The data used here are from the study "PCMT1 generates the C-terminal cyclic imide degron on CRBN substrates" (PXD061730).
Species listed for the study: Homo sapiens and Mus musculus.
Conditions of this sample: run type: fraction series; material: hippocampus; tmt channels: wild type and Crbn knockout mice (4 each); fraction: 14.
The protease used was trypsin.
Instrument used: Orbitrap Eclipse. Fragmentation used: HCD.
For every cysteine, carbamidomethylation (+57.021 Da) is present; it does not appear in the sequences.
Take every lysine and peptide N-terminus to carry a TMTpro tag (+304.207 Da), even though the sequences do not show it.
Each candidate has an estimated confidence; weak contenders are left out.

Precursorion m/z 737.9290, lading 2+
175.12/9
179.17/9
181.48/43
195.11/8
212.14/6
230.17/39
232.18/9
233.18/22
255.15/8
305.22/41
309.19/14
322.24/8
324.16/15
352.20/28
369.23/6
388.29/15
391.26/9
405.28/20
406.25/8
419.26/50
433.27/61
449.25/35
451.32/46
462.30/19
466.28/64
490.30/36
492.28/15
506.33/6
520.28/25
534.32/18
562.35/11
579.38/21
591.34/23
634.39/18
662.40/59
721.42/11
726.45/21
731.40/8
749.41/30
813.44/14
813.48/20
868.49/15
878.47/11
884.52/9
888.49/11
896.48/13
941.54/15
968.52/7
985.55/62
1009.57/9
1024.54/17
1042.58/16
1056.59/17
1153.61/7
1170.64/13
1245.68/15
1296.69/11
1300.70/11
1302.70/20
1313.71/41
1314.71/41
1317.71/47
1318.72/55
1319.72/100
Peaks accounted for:
451.32: y1
579.38: y2
726.45: y3
813.48: y4
884.52: y5
941.54: y6
1042.58: y7
433.27: b1
534.32: b2
591.34: b3
749.41: b5
896.48: b6
1024.54: b7
562.35: y2-NH3
731.40: b5-H2O
878.47: b6-H2O
405.28: a1
506.33: a2
721.42: a5
868.49: a6
305.22: intact tag
Candidates, best first:
#1 QTGASFQK (confident, 99%)
Elemental formula: C53[13C]14H109N13[15N]4O19
Monoisotopic mass: 1473.8437 Da
Intensity explained: 29%
Cleavages seen: 7 of 7
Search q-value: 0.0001
Precursor neutral mass: 1473.843 Da
Order taken from the database: none